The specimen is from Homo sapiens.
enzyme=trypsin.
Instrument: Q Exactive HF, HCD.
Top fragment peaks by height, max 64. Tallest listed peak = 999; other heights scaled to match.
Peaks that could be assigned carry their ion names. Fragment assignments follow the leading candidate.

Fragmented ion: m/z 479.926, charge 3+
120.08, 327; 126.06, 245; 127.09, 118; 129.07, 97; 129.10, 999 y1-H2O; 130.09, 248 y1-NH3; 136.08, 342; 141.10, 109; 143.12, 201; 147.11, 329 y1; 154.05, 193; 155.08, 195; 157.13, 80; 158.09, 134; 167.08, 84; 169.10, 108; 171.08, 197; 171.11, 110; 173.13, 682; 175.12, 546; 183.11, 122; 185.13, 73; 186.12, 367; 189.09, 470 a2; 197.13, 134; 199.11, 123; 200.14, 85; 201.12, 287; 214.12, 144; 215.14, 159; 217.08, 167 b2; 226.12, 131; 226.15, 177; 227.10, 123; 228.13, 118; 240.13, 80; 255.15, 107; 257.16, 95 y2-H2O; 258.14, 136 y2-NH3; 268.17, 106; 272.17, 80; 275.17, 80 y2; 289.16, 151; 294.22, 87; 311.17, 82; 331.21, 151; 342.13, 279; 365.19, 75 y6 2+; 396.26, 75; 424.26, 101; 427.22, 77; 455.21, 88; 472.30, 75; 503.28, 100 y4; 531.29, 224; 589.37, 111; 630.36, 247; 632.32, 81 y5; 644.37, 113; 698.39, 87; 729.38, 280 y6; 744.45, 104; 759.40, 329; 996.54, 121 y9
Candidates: {"SEPKPGLPEDLQK": "confident, 99%"}
Monoisotopic mass: 1436.7511 Da
Backbone bonds with an ion: 7 of 12
From protein: Protein CMSS1 (CMSS1, Q9BQ75)
Location: 85-97
Species: Homo sapiens
Measured neutral mass: 1436.756 Da